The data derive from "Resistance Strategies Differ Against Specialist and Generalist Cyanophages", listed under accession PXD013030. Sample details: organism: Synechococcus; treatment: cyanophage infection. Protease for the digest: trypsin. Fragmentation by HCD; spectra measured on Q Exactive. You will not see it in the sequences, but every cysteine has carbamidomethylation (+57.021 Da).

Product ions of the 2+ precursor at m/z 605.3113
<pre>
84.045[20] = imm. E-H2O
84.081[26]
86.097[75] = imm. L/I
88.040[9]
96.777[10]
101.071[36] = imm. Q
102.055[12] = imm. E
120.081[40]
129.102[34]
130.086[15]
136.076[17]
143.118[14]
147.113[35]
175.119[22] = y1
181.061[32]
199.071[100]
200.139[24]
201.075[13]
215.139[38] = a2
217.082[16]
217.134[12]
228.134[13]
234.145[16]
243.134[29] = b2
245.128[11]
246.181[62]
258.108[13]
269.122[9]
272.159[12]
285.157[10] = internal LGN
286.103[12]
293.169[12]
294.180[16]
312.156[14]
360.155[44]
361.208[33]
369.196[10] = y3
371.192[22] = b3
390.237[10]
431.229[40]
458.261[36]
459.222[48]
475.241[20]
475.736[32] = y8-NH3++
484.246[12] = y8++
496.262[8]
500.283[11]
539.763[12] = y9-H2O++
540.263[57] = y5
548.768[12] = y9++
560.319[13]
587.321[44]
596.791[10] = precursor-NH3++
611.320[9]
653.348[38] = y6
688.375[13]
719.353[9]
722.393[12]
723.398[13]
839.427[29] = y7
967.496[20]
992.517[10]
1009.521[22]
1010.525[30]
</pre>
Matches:
1. IEQWLGNHGR	very high, 99%
Modifications: none
Calculated monoisotopic mass: 1208.6051 Da
Matched intensity: 32%
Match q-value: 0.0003